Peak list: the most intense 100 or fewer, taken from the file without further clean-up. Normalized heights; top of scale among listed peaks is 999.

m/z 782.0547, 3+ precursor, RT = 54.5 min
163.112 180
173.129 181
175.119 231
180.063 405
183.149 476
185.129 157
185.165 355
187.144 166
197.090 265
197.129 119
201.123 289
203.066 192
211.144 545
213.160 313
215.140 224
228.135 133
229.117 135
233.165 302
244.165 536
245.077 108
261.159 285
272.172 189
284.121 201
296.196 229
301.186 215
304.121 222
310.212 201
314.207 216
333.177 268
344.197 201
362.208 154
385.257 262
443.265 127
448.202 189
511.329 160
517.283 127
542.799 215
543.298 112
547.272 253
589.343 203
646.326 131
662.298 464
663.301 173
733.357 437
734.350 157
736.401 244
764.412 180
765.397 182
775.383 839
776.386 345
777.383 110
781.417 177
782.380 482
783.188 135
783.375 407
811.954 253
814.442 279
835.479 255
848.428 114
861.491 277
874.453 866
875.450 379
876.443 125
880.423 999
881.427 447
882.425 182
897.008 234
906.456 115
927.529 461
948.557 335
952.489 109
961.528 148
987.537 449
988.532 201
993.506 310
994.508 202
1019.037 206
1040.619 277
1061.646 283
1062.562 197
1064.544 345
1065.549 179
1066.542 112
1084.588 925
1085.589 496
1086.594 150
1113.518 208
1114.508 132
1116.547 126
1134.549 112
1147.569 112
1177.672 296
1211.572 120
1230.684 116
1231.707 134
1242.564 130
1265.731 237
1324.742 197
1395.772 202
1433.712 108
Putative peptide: LFTVSSFESDFPLVLDVDGEK
Posterior probability: 0.99
Next best: none close
Mass error: -4.2 ppm; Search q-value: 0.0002; Order not fixed by the main ion series: L1-F2, V4-E8, S9-D10, G19-K21
Assigned peaks: 1084.588: y10; 874.453: y8; 775.383: y7; 1085.589: y10 isotope; 662.298: y6; 987.537: y9; 875.450: y8 isotope; 776.386: y7 isotope; 233.165: a2; 261.159: b2; 333.177: y3; 547.272: y5; 542.799: y10++; 1113.518: b10; 310.212: internal PLV; 344.197: b3-H2O; 988.532: y9 isotope; 448.202: y4; 663.301: y6 isotope; 362.208: b3; 1086.594: y10 2nd isotope; 1242.564: b11-H2O; 443.265: b4-H2O; 543.298: y10++ isotope; 777.383: y7 2nd isotope; 1433.712: y13

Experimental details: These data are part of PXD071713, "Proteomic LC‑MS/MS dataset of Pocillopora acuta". The sample was sourced from Pocillopora acuta. Experimental condition: material: whole larvae (pool of 10); time: stage 4 settler. The protease here was trypsin. The mass spectrometer used was Q Exactive HF, with HCD as the fragmentation method.